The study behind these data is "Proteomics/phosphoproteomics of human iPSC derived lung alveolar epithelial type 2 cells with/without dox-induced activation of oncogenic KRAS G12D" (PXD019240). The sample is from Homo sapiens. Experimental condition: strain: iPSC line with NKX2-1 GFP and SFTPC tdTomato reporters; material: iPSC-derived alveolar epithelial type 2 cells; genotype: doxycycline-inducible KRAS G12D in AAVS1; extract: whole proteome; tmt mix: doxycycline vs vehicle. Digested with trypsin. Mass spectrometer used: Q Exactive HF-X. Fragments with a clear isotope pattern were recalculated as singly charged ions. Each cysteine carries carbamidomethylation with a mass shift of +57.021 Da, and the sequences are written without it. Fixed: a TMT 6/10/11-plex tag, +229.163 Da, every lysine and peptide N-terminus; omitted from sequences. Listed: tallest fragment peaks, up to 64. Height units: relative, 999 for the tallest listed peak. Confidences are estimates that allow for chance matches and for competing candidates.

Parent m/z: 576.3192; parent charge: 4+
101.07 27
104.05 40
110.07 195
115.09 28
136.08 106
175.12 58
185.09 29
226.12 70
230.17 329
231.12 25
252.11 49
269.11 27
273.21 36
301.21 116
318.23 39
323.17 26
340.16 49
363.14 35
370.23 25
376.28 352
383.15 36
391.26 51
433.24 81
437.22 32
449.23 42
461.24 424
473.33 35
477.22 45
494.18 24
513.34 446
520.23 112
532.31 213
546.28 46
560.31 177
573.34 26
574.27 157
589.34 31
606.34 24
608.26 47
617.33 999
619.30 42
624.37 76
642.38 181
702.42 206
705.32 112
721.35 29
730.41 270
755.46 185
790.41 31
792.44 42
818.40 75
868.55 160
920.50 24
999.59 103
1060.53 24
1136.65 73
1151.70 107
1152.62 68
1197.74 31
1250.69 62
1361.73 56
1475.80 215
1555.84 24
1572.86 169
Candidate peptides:
  ACVGLPPQNHMLLEHK | secure
Modifications: only the fixed ones
Theoretical neutral mass: 2301.2492 Da
Precursor error: -0.6 ppm
Explained intensity: 84%
Bond coverage: 14 of 15
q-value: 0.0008
From protein: Inositol-3-phosphate synthase 1 (ISYNA1, Q9NPH2)
Residues: 492-507
Protein's organism: Homo sapiens
Order not fixed by the main ion series: P7-Q8
Interpreted peaks:
101.07 27 immonium Q
104.05 40 immonium M
110.07 195 immonium H
115.09 28 unknown
136.08 106 unknown
175.12 58 unknown
185.09 29 unknown
226.12 70 internal-PQ
230.17 329 intact tag
231.12 25 unknown
252.11 49 internal-NH
269.11 27 internal-HM
273.21 36 a1
301.21 116 b1
318.23 39 unknown
323.17 26 internal-PPQ
340.16 49 internal-PQN
363.14 35 unknown
370.23 25 unknown
376.28 352 y1
383.15 36 internal-NHM
391.26 51 unknown
433.24 81 a2
437.22 32 internal-PPQN
449.23 42 unknown
461.24 424 b2
473.33 35 unknown
477.22 45 internal-PQNH
494.18 24 unknown
513.34 446 y2
520.23 112 unknown
532.31 213 a3
546.28 46 unknown
560.31 177 b3
573.34 26 unknown
574.27 157 internal-PPQNH
589.34 31 a4
606.34 24 unknown
608.26 47 internal-PQNHM
617.33 999 b4
619.30 42 unknown
624.37 76 y3-18
642.38 181 y3
702.42 206 a5
705.32 112 internal-PPQNHM
721.35 29 internal-PQNHML
730.41 270 b5
755.46 185 y4
790.41 31 unknown
792.44 42 unknown
818.40 75 unknown
868.55 160 y5
920.50 24 unknown
999.59 103 y6
1060.53 24 unknown
1136.65 73 y7
1151.70 107 unknown
1152.62 68 unknown
1197.74 31 unknown
1250.69 62 y8
1361.73 56 y9-17
1475.80 215 y10
1555.84 24 y11-17
1572.86 169 y11